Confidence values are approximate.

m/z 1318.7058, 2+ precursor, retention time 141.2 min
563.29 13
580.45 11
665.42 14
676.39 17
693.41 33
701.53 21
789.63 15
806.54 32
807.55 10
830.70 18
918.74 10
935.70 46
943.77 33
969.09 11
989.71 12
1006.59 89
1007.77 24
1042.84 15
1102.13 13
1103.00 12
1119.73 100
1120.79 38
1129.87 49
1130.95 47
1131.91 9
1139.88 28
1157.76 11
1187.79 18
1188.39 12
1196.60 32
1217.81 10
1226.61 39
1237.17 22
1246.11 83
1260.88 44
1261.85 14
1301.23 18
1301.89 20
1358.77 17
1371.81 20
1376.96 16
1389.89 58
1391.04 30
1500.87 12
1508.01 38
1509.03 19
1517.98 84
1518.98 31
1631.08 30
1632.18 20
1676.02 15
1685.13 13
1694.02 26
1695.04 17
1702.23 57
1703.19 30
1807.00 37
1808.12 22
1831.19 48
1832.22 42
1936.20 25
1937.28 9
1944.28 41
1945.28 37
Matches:
1. ANHEQIIEAIKEMSVLELNDLVK - near certain
PTMs: none
Backbone bonds with an ion: 17 of 22
From protein: Large ribosomal subunit protein bL12 (rplL, A6QEJ2)
Organism: Staphylococcus aureus
Residues the ladder does not order: A1-N2, E4-Q5, L18-D20, L21-V22
Fragment ions:
563.29 13 b5-NH3
580.45 11 b5
665.42 14 a6
676.39 17 b6-NH3
693.41 33 b6
701.53 21 y6
789.63 15 b7-NH3
806.54 32 b7
807.55 10 b7+i
830.70 18 y7
918.74 10 b8-NH3
935.70 46 b8
943.77 33 y8
969.09 11 n/a
989.71 12 b9-NH3
1006.59 89 b9
1007.77 24 b9+i
1042.84 15 y9
1102.13 13 n/a
1103.00 12 n/a
1119.73 100 b10
1120.79 38 b10+i
1129.87 49 y10
1130.95 47 n/a
1131.91 9 n/a
1139.88 28 b20^2
1157.76 11 y20^2
1187.79 18 n/a
1188.39 12 n/a
1196.60 32 n/a
1217.81 10 n/a
1226.61 39 y21^2
1237.17 22 n/a
1246.11 83 b22^2
1260.88 44 y11
1261.85 14 y11+i
1301.23 18 n/a
1301.89 20 n/a
1358.77 17 n/a
1371.81 20 y12-H2O
1376.96 16 b12
1389.89 58 y12
1391.04 30 y12+i
1500.87 12 y13-NH3
1508.01 38 b13
1509.03 19 b13+i
1517.98 84 y13
1518.98 31 y13+i
1631.08 30 y14
1632.18 20 y14+i
1676.02 15 b15-H2O
1685.13 13 y15-NH3
1694.02 26 b15
1695.04 17 b15+i
1702.23 57 y15
1703.19 30 y15+i
1807.00 37 b16
1808.12 22 b16+i
1831.19 48 y16
1832.22 42 y16+i
1936.20 25 b17
1937.28 9 b17+i
1944.28 41 y17
1945.28 37 y17+i

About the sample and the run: Source organism: Staphylococcus aureus subsp. aureus str. Newman. Recorded for this sample: strain: Newman; material: cells; medium: chemically defined medium without methionine; treatment: methionine addition after methionine deprivation; dose: 10 mM methionine; time: 60 min after methionine addition; method: Orbitrap Elite, label-free. The protein sample was treated with trypsin for digestion. Frag. method: CID. Fragments were measured at unit resolution, so match them within 0.5 m/z.